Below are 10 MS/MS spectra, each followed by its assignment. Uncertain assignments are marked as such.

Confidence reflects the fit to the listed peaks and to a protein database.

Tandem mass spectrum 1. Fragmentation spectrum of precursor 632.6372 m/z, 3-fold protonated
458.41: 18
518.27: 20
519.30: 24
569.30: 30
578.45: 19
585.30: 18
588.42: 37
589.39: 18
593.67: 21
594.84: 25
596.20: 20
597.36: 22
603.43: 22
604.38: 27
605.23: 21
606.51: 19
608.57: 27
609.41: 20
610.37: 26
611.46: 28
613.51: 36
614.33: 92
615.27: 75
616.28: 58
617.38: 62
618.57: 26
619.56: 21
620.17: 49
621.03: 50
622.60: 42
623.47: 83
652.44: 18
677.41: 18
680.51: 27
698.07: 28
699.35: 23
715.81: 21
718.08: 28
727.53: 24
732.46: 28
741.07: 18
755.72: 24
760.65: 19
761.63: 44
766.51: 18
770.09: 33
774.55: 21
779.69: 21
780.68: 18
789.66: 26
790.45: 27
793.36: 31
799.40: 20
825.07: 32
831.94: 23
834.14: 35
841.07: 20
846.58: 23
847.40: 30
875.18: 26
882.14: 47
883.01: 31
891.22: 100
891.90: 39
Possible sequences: unknown
Observed mass: 1894.890 Da

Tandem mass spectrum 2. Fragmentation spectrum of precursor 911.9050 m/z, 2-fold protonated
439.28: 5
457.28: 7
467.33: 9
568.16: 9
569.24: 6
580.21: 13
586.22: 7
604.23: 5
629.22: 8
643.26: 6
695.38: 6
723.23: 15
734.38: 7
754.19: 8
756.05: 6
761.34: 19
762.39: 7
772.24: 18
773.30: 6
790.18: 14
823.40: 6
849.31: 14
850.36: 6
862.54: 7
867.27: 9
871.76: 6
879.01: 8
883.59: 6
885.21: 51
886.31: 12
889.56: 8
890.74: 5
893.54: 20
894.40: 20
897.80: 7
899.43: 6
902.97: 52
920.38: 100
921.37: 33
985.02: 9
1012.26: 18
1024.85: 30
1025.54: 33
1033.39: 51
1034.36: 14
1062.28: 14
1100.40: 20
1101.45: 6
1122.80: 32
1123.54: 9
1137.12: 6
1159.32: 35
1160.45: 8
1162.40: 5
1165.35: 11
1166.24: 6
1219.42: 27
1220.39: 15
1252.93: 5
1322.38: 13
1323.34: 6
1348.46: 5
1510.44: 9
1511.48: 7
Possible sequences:
1) QAISTYFYDQNEESK - 0.40
Observed mass: 1821.795 Da
Matched peaks: 734.38 is y6 | 849.31 is y7 | 1012.26 is y8 | 1159.32 is y9 | 580.21 is y9^2 | 1322.38 is y10 | 1510.44 is y12 | 902.97 is precursor-H2O^2 | 850.36 is y7 13C | 1160.45 is y9 13C | 1323.34 is y10 13C | 1511.48 is y12 13C

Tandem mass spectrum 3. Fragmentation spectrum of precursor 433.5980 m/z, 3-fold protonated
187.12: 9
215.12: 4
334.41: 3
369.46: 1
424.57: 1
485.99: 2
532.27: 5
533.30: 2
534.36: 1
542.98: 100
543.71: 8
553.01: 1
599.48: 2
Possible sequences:
1) TINDLIQVVKR - 0.85
Elemental formula: C57H103N17O17
Species: Bemisia tabaci
Observed mass: 1297.772 Da
Matched peaks: 542.98 is y9^2 | 215.12 is b2 | 187.12 is a2

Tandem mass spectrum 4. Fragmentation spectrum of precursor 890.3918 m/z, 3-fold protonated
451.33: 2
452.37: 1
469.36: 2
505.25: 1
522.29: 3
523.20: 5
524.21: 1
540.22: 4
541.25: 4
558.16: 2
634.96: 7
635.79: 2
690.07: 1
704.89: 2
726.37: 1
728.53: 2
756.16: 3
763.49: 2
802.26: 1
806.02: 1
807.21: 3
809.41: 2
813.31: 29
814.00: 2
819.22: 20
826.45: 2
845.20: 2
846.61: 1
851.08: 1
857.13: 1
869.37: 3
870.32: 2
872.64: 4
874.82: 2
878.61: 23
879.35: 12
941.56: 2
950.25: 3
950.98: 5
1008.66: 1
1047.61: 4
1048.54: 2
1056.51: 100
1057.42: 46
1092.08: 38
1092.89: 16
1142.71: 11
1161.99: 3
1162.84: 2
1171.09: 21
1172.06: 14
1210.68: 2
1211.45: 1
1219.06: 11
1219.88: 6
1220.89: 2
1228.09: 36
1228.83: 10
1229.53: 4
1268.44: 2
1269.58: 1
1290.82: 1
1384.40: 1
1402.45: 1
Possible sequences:
1) TLNGTAPDDGSDEQPTETDESAYKK - 0.90
Elemental formula: C109H169N29O49
Species: Bemisia tabaci
Observed mass: 2668.154 Da
Matched peaks: 1268.44 is y11 | 634.96 is y11^2 | 763.49 is y13^2 | 950.25 is y17^2 | 1056.51 is y19^2 | 1092.08 is y20^2 | 1142.71 is y21^2 | 1171.09 is y22^2 | 1228.09 is y23^2 | 819.22 is y23^3 | 1047.61 is y19-H2O^2 | 1161.99 is y22-H2O^2 | 1219.06 is y23-H2O^2 | 469.36 is b5-H2O | 540.22 is b6-H2O | 1269.58 is y11 13C

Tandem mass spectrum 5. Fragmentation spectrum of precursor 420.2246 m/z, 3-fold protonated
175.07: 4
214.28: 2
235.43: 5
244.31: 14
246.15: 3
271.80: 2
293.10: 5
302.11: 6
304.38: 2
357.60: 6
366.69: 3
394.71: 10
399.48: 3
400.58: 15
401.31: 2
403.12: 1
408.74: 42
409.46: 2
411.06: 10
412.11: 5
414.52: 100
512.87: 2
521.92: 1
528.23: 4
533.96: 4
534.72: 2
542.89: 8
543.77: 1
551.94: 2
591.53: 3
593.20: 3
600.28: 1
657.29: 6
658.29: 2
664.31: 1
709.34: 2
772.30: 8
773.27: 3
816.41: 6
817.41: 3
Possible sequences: unknown
Observed mass: 1257.652 Da

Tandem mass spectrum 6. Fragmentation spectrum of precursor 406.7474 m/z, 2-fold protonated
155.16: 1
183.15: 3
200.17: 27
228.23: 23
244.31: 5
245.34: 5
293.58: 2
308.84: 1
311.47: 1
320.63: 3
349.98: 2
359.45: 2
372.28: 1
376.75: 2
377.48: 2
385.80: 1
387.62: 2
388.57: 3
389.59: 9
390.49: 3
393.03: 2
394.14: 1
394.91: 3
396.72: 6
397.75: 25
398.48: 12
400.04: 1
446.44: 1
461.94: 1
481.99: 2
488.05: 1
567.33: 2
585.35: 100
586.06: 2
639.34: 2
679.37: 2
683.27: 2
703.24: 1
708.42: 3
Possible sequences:
1) NLPVLEK - 0.45
Observed mass: 811.480 Da
Matched peaks: 389.59 is y3 | 585.35 is y5 | 228.23 is b2 | 200.17 is a2 | 397.75 is precursor-H2O^2 | 390.49 is y3 13C

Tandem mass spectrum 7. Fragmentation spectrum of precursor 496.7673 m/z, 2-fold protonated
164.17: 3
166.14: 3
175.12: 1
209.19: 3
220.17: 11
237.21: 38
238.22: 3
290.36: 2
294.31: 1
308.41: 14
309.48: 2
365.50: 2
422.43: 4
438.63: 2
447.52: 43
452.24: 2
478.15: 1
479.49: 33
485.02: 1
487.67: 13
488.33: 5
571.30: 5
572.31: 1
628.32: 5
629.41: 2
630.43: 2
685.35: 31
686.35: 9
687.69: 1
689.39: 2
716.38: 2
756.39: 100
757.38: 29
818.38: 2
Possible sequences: unknown
Observed mass: 991.520 Da

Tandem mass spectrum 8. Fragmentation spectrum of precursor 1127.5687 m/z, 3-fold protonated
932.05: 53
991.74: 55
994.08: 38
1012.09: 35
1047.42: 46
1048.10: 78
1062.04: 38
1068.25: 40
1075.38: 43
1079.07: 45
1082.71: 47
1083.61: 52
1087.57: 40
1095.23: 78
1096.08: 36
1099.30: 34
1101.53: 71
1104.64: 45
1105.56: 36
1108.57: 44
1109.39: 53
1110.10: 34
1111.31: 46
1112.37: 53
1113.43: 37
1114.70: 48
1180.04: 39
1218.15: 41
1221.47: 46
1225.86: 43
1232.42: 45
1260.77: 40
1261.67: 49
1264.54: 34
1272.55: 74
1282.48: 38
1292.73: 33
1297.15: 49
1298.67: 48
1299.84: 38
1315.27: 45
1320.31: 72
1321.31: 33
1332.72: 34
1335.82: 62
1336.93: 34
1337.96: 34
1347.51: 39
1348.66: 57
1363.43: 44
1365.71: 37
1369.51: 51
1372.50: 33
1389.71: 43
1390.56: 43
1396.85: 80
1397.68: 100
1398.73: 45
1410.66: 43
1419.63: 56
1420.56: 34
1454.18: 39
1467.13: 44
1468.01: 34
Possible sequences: no reliable match
Observed mass: 3379.684 Da

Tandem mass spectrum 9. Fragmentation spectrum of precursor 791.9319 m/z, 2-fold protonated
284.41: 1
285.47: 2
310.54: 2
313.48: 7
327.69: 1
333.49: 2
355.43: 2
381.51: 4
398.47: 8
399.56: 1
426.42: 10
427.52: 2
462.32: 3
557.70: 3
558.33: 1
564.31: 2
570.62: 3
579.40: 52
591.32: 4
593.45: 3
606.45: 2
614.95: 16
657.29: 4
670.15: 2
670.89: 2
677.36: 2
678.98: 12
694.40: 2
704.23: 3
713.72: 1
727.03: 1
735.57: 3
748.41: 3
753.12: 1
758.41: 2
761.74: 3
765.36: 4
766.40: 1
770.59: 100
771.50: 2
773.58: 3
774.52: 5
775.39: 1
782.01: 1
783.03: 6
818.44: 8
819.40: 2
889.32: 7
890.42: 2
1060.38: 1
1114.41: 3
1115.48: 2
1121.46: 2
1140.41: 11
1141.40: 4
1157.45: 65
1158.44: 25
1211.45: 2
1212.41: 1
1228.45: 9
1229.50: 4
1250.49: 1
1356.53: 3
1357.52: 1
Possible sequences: unknown
Observed mass: 1581.849 Da

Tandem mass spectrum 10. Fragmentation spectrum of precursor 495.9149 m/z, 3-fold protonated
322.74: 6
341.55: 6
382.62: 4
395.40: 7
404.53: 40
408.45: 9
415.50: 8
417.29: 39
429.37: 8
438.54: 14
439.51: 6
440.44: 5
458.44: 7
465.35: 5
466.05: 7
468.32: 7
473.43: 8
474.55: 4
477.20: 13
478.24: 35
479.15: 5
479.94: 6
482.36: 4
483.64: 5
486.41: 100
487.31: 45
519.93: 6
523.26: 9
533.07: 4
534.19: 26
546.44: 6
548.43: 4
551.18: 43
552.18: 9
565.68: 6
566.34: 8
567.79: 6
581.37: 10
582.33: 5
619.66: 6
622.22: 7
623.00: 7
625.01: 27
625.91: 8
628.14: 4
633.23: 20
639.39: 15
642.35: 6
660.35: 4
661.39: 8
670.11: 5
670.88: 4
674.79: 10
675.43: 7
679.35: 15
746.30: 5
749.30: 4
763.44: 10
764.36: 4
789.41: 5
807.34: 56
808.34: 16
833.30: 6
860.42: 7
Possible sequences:
1) HADNLKPEGEFTK - 0.95
Elemental formula: C65H100N18O22
Species: Bemisia tabaci
Observed mass: 1484.723 Da
Matched peaks: 581.37 is y5 | 807.34 is y7 | 404.53 is y7^2 | 639.39 is y11^2 | 674.79 is y12^2 | 551.18 is b5 | 679.35 is b6 | 534.19 is b5-NH3 | 523.26 is a5 | 661.39 is b12-H2O^2 or b6-H2O | 552.18 is b5 13C | 582.33 is y5 13C | 808.34 is y7 13C

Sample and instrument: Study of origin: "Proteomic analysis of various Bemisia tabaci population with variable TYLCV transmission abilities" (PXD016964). Material from Bemisia tabaci was analysed. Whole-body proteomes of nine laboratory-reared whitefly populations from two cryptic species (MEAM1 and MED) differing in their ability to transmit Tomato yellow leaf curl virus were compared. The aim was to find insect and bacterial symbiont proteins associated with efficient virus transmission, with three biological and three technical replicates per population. Conditions of this sample: material: whole adult insects; medium: cotton seedlings. Digest: trypsin. The mass spectrometer was LTQ Orbitrap Velos. Fragment tolerance: 0.5 m/z.